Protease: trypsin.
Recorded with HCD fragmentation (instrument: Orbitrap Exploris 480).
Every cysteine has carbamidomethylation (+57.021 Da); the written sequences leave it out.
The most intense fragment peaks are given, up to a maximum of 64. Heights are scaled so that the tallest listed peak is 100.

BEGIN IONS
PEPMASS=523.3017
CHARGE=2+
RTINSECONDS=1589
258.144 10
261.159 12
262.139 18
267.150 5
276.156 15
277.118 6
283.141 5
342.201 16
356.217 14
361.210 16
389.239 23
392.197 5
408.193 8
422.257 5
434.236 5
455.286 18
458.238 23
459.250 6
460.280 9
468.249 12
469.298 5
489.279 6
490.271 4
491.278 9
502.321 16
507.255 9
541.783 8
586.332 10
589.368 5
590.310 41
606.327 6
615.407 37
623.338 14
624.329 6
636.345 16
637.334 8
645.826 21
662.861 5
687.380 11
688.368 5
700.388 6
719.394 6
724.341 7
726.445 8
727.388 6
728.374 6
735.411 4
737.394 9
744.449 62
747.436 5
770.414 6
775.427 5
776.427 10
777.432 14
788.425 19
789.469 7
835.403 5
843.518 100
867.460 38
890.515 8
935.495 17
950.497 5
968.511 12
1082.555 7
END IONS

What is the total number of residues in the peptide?
Peptide length = 9 residues.

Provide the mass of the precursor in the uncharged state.
Neutral mass: 1044.589 Da; formula: (m/z − 1.00728) × 2.

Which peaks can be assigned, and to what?
y_2-H2O = 258.144; y_2 = 276.156; int VEL = 342.201; y_3 = 389.239; int VELL = 455.286; int ELLI = 469.298; y_4 = 502.321; y_5 = 615.407; y_6-H2O = 726.445; y_6 = 744.449; y_7 = 843.518

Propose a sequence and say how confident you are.
AMVELLIEK
Probability: 99%
Likely interfering peptide: LELDKTPFYVVDK (3+, m/z 522.95): y_2 = 262.139; b_3 = 356.217; y_3 = 361.210; y_5 = 623.338; b_6 = 700.388; y_7 = 867.460; y_8 = 968.511